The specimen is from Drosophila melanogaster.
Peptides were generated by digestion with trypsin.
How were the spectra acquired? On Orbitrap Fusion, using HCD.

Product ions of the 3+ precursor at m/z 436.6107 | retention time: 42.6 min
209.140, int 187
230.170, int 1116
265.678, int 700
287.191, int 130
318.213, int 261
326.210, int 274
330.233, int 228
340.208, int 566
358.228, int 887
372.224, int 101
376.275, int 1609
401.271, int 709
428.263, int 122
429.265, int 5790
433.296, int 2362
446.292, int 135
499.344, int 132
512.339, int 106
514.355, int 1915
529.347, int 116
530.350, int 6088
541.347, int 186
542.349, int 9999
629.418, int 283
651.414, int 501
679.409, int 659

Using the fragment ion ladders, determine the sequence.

The neutral mass of the precursor (m/z 436.6107, 3+) is 1306.810 Da.

y ladder as read from the C-terminus, with water plus a proton (19.018) as the base:
y1 376.275: +357.257 = K(+229.16)
y2 433.296: +57.021 = G
y3 530.350: +97.054 = P
y4 629.418: +99.068 = V
From: last y ion; to: whole peptide (MH+); difference: 678.40 = a stretch that the mass alone does not identify

b ladder, starting at 1.007 for a proton, read from the N-terminus:
b1 287.191: +286.184 = G with the terminal +229.16
b2 358.228: +71.037 = A
b3 429.265: +71.037 = A
b4 542.349: +113.084 = L/I
b5 679.409: +137.060 = H

Calculated mass 1306.813 Da; matched peptide [TMT6plex]-GAALHVPGK[TMT6plex]. Note that the steps do not separate L from I.

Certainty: 99%
Fragment annotation:
230.17,cleaved tag
265.68,y3²⁺
287.19,b1
330.23,a2
340.21,b5²⁺
358.23,b2
376.28,y1
401.27,a3
429.27,b3
433.30,y2
512.34,y3-H2O
514.36,a4
530.35,y3
542.35,b4
629.42,y4
651.41,a5
679.41,b5